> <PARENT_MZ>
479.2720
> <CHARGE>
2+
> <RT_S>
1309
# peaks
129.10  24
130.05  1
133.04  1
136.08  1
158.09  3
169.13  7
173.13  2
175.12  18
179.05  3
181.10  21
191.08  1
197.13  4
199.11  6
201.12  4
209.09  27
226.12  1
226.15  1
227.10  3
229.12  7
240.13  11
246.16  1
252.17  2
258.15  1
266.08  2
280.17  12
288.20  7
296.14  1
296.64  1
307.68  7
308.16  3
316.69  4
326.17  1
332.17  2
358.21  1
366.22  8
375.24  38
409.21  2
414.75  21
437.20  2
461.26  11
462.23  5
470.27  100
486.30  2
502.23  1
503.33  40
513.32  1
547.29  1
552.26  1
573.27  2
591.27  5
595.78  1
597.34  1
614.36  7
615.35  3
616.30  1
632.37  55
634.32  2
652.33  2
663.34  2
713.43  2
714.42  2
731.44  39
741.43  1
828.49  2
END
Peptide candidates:
1) EPVEKSLR (almost certain, 99%)
Modified residues: none
Cleavages seen: 7 of 7
Order taken from the database: none
Marked peaks: 470.27 [precursor-H2O^2], 632.37 [y5], 503.33 [y4], 731.44 [y6], 375.24 [y3], 209.09 [b2-H2O], 414.75 [y7^2], 175.12 [y1], 240.13 [int. EK-H2O], 366.22 [y6^2], 614.36 [y5-H2O], 169.13 [int. PV-CO], 288.20 [y2], 307.68 [y5-H2O^2], 229.12 [int. VE], 199.11 [a2], 197.13 [int. PV], 201.12 [int. SL], 316.69 [y5^2], 308.16 [b3-H2O], 615.35 [y5-NH3], 227.10 [b2], 158.09 [y1-NH3], 486.30 [y4-NH3], 828.49 [y7], 437.20 [b4-H2O], 652.33 [b6-H2O], 714.42 [y6-NH3], 252.17 [y4^2], 713.43 [y6-H2O], 173.13 [int. SL-CO], 258.15 [int. EK], 358.21 [y3-NH3], 326.17 [b3]

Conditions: organism=Trichoplusia ni. The sample: strain: High Five cells; material: purified recombinant human UBR4/KCMF1/CALM1 complex with copurified insect proteins; extract: HisTrap affinity and size-exclusion purification. Digest: Asp-N. The spectra come from Orbitrap Exploris 480, and fragmentation was by HCD.